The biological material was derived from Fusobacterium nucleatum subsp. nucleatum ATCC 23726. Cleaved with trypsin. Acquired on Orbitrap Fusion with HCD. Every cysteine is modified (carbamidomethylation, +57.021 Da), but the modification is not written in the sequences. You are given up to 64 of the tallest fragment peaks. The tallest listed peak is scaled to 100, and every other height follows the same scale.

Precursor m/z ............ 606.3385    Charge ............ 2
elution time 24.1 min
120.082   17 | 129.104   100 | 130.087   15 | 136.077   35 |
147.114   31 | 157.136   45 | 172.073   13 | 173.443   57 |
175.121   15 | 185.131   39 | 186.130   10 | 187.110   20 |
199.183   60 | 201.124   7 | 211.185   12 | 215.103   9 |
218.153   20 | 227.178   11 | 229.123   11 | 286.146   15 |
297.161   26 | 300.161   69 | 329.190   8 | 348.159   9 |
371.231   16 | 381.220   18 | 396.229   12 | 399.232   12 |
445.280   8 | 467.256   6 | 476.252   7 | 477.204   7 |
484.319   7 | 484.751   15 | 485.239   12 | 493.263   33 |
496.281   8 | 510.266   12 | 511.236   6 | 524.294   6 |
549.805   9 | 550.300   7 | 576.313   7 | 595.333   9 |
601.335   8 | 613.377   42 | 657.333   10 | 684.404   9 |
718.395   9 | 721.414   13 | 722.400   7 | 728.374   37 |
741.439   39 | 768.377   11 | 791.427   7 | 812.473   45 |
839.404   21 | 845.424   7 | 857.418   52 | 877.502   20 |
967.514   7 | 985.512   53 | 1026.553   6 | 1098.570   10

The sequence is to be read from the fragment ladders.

With a charge of 2+, the precursor at m/z 606.3385 amounts to 1210.662 Da as a neutral molecule.

y series, C-terminal residue first, counted from water plus a proton (19.018):
y1 147.114: +128.096 = K
y2 218.153: +71.039 = A
y3 381.220: +163.067 = Y
y4 510.266: +129.046 = E
y5 657.333: +147.067 = F
y6 728.374: +71.041 = A
y7 857.418: +129.044 = E
y8 985.512: +128.094 = K
Intact peptide (MH+) less the final y ion: 226.16 = a gap consistent with L/I + L/I

We read the b series from the N-terminus, starting from a proton (1.007):
b2 227.178: +226.171 = a gap consistent with L/I + L/I
b4 484.319: +257.141 = maybe E + K, or R + T; order not shown

These steps get as far as <gap 226.171>KEAFEYAK, leaving the gaps open.

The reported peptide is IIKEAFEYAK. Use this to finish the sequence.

226.171 = II (calculated 226.168)
Whole peptide: calculated 1210.660 Da, measured 1210.662.

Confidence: 0.99
Peak identities:
m/z 120.082: imm F
m/z 129.104: y1-H2O
m/z 130.087: y1-NH3
m/z 136.077: imm Y
m/z 147.114: y1
m/z 199.183: a2
m/z 201.124: y2-NH3
m/z 218.153: y2
m/z 227.178: b2
m/z 348.159: EAF internal
m/z 381.220: y3
m/z 477.204: EAFE internal
m/z 484.319: b4
m/z 484.751: y8-NH3++
m/z 493.263: y8++
m/z 510.266: y4
m/z 524.294: b9-H2O++
m/z 549.805: y9++
m/z 657.333: y5
m/z 728.374: y6
m/z 839.404: y7-H2O
m/z 857.418: y7
m/z 967.514: y8-H2O
m/z 985.512: y8